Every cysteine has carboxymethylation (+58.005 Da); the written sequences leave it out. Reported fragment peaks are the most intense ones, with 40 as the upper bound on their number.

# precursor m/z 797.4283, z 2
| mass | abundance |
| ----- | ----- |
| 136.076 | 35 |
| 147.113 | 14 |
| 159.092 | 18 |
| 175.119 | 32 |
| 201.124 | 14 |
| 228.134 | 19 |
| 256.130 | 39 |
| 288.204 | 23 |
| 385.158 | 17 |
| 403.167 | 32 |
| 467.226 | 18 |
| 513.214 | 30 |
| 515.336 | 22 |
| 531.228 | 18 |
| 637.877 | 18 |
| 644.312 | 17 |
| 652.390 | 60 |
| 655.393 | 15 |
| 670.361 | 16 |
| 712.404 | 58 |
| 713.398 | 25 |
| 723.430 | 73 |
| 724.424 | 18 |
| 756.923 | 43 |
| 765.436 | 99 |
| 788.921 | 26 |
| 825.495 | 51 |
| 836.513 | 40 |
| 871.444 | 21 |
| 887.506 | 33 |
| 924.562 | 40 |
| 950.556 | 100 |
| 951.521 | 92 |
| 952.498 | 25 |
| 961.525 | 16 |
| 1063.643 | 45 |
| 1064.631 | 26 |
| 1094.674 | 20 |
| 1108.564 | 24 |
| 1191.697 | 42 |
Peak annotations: 175.119 y1 +R | 288.204 y2 +L | 515.336 y4 +NI | 652.390 y5 +H | 723.430 y6 +A | 836.513 y7 +L | 950.556 y8 +N | 1063.643 y9 +L | 1191.697 y10 +Q | 256.130 b2 +[Formyl]-NL | 403.167 b3 +M[Oxidation] | 531.228 b4 +Q | 644.312 b5 +L | 871.444 b7 +NL | 385.158 b3-H2O | 467.226 b4-CH4SO | 513.214 b4-H2O | 228.134 a2 | 765.436 p-CH4SO++ | 788.921 p-NH3++
Assignment: [Formyl]-NLM[Oxidation]QLNLAHNILR
Posterior probability: 0.80
Measured neutral mass: 1592.842 Da

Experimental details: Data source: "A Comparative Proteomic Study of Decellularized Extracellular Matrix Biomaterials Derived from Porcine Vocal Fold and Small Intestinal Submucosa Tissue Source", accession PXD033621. The sample was sourced from Sus scrofa. Conditions of this sample: material: vocal fold; treatment: decellularized. Digestion enzyme: trypsin. The measurements were made on Orbitrap Fusion.